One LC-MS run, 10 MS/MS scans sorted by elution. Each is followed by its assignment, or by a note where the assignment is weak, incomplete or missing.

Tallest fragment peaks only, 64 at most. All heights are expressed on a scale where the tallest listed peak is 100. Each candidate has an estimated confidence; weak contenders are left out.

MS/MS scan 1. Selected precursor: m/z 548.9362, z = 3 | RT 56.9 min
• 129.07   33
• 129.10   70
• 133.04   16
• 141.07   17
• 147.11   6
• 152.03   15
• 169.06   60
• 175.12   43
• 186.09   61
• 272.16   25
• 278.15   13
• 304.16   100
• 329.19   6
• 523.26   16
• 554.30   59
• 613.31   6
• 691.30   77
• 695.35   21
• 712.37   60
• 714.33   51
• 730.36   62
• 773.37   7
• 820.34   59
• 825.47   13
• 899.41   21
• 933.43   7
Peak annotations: 169.06 -> b2-NH3, 175.12 -> y1, 186.09 -> b2, 304.16 -> y2, 613.31 -> b6, 691.30 -> y6, 695.35 -> b7-NH3, 712.37 -> b7, 730.36 -> y13++, 820.34 -> y7, 933.43 -> y8
Best candidate: ANGN(deam)RVVLEGNTDER, 0.95
Bonds covered: 7 of 14

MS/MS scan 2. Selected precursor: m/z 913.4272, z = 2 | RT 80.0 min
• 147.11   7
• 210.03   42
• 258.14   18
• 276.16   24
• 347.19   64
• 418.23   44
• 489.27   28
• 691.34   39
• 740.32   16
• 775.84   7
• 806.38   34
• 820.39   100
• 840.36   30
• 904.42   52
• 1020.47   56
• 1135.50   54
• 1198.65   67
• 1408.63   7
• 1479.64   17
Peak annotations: 147.11 -> y1, 258.14 -> y2-H2O, 276.16 -> y2, 347.19 -> y3, 418.23 -> y4, 489.27 -> y5, 691.34 -> y7, 740.32 -> b14++, 775.84 -> b15++, 806.38 -> y8, 820.39 -> y15++, 840.36 -> b16++, 904.42 -> p-H2O++, 1020.47 -> b9, 1135.50 -> b10, 1408.63 -> b13, 1479.64 -> b14
Best candidate: ADEAYRKADDAMAAAQ(deam)K, 0.99
Bonds covered: 8 of 16

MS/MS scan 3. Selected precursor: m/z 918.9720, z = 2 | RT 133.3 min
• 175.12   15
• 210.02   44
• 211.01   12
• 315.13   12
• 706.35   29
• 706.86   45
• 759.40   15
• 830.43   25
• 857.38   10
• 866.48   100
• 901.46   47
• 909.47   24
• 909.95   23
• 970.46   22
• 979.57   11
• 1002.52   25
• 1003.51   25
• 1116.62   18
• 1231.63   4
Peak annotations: 175.12 -> y1, 857.38 -> b7, 866.48 -> y8, 909.47 -> p-H2O++, 909.95 -> p-NH3++, 970.46 -> b8, 979.57 -> y9, 1116.62 -> y10
Best candidate: ELANYEHLPQLAGPQR isolated at M+1, 0.90
Bonds covered: 4 of 15

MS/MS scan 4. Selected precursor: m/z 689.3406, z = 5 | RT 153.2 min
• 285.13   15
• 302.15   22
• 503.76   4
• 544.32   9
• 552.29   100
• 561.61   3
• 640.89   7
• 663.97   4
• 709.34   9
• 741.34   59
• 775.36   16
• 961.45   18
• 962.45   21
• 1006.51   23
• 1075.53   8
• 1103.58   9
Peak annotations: 285.13 -> b2, 503.76 -> y9++, 552.29 -> y10++, 1006.51 -> y9, 1103.58 -> y10
Best candidate: HFHAPGGNGVRVDSHLYSGYSVPPNYDSLIGK isolated at M+2, 0.35; or HFHAPGGN(deam)GVRVDSHLYSGYSVPPNYDSLIGK isolated at M+1, 0.20

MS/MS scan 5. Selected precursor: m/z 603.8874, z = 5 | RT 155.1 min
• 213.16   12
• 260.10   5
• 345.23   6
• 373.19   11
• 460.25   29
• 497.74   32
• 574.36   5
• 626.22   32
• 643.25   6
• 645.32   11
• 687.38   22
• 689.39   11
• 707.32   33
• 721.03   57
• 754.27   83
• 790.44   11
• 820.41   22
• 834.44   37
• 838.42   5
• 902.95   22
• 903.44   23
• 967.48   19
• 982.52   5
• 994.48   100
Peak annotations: 574.36 -> y5, 626.22 -> b6, 645.32 -> y17+++, 689.39 -> y6, 721.03 -> y20+++, 754.27 -> b7, 790.44 -> y7, 838.42 -> y15++, 902.95 -> y16++, 967.48 -> y17++
Best candidate: DHGNSDQVGGLEEALRGVDNC(cam)TDASLRK isolated at M+2, 0.90
Bonds covered: 9 of 27

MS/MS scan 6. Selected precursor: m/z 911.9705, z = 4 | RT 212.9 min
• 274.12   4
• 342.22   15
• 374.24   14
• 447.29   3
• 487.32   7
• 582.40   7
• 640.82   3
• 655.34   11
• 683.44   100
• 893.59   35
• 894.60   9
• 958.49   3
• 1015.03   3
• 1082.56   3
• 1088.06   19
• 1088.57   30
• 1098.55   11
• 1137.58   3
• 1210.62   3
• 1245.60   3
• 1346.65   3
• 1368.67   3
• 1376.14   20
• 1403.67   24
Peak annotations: 342.22 -> y6++, 374.24 -> y3, 447.29 -> y8++, 487.32 -> y4, 582.40 -> b6, 683.44 -> y6, 893.59 -> y8, 958.49 -> y17++, 1015.03 -> y18++, 1088.57 -> y19++, 1210.62 -> b12
Best candidate: AKGLLVEDQGAQC(cam)VFLEEFKN(deam)SDGDPLPVIVQK, 0.65; or AKGLLVEDQGAQC(cam)VFLEEFKNSDGDPLPVIVQK isolated at M+1, 0.10

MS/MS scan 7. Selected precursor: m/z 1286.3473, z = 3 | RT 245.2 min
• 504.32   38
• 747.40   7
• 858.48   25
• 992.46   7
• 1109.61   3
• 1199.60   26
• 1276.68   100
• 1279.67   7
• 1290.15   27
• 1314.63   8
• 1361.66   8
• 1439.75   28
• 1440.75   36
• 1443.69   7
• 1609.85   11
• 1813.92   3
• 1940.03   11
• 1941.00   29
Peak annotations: 504.32 -> y4, 747.40 -> y7, 858.48 -> b7, 1199.60 -> b10, 1276.68 -> y12, 1279.67 -> p-NH3+++, 1314.63 -> b11, 1439.75 -> y13, 1440.75 -> y13 M+1, 1609.85 -> y15, 1940.03 -> y19
Best candidate: FVIDLNRPEDDKPLYVGATTGLYPATLFGGEPLFK isolated at M+3, 0.90
Bonds covered: 9 of 34

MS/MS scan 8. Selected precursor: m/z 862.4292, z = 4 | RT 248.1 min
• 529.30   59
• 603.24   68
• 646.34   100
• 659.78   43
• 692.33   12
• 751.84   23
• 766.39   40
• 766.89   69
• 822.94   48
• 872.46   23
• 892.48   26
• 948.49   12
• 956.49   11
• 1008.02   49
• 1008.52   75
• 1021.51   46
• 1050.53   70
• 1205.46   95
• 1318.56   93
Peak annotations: 529.30 -> y5, 603.24 -> b12++, 659.78 -> b13++, 751.84 -> b15++, 766.39 -> y15++, 822.94 -> y16++, 872.46 -> y17++, 1008.02 -> y20++, 1008.52 -> y20++ M+1, 1205.46 -> b12, 1318.56 -> b13
Best candidate: YASASHESGDAELIAEAVLNAADSAVM(ox)VKPDVAK isolated at M+1, 0.60

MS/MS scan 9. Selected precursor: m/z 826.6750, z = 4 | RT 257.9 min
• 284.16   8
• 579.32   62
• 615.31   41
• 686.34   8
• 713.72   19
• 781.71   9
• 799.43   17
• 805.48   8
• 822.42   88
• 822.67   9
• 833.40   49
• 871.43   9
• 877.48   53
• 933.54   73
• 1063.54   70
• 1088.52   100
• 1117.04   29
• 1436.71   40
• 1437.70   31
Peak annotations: 579.32 -> y5, 713.72 -> y20+++, 805.48 -> y7, 833.40 -> b23+++, 933.54 -> y8, 1088.52 -> b20++, 1117.04 -> b21++, 1436.71 -> y26++
Best candidate: TLDTFRSDLDALRDAIAEGDGHQLLGVFTR isolated at M+1, 0.60

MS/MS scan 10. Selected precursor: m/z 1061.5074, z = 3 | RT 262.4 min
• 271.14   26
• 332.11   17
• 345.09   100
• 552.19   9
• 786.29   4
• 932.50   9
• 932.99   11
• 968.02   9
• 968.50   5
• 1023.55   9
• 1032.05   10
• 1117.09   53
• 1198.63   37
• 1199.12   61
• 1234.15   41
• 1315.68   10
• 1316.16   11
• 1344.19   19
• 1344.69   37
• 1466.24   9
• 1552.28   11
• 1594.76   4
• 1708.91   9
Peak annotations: 332.11 -> b3, 552.19 -> b5, 786.29 -> b7, 932.50 -> y17++, 968.02 -> y18++, 1023.55 -> y19-NH3++, 1032.05 -> y19++, 1117.09 -> y21++, 1198.63 -> y22++, 1199.12 -> y22++ M+1, 1234.15 -> y23++, 1315.68 -> y24++, 1344.19 -> y25++, 1344.69 -> y25++ M+1
Best candidate: DTDYGYAYGLQAGVIQDITDKASVELGYR isolated at M+1, 0.90
Bonds covered: 9 of 28

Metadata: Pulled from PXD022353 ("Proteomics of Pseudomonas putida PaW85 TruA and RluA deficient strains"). The sample comes from Pseudomonas putida KT2440. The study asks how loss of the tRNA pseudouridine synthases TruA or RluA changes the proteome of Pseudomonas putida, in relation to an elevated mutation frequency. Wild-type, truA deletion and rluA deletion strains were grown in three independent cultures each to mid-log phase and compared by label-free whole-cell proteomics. Recorded for this sample: strain: PaW85 (KT2440 isogenic); material: whole cells; genotype: truA deletion; medium: M9 glucose + casamino acids; time: mid-log phase. Proteins were proteolysed with trypsin. Which instrument? LTQ Orbitrap XL.